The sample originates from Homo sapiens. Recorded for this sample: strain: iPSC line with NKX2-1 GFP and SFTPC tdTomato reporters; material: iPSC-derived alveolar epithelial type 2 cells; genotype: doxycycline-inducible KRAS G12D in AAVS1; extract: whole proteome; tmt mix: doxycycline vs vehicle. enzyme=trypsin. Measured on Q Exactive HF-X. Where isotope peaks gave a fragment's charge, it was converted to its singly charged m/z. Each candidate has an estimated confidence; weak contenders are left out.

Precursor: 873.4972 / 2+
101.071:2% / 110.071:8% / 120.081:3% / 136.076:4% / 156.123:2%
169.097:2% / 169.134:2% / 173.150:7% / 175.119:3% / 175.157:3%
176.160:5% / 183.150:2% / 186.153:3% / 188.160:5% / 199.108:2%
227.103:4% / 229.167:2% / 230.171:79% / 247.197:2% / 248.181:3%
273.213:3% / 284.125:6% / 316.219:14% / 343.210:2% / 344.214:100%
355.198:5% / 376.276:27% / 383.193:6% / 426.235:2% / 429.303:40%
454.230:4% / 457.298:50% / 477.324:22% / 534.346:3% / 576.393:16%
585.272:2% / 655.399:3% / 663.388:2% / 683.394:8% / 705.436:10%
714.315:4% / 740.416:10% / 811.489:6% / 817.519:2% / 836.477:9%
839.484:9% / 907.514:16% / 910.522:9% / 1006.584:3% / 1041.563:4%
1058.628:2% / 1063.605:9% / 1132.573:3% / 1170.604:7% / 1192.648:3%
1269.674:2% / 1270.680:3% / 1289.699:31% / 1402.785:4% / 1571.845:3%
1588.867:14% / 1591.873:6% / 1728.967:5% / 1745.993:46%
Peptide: [+229.1629]-NLPEGVAMEVTK[+229.1629]
Match probability: 0.99
Close rivals: none
Mods: a TMT 6/10/11-plex tag on the N-terminus and a TMT 6/10/11-plex tag on K12; Elemental formula: C71[13C]8H134N16[15N]2O23S; Monoisotopic mass: 1744.9799 Da; Error: -0.0 ppm; Intensity explained: 83%; Cleavages seen: 11 of 11; Taxon: Homo sapiens; Order not fixed by the main ion series: none
Marked peaks: PE-CO internal at 199.11; PE internal at 227.10; whole tag at 230.17; PEG internal at 284.13; a1 at 316.22; b1 at 344.21; y1 at 376.28; PEGV internal at 383.19; a2 at 429.30; PEGVA internal at 454.23; b2 at 457.30; y2 at 477.32; y3 at 576.39; PEGVAM internal at 585.27; a4 at 655.40; b4 at 683.39; y4 at 705.44; b5 at 740.42; a6 at 811.49; y5 at 836.48; b6 at 839.48; y6 at 907.51; b7 at 910.52; y7 at 1006.58; b8 at 1041.56; y8 at 1063.61; b9 at 1170.60; y9 at 1192.65; b10 at 1269.67; b10 M+1 at 1270.68; y10 at 1289.70; y11 at 1402.79; p at 1745.99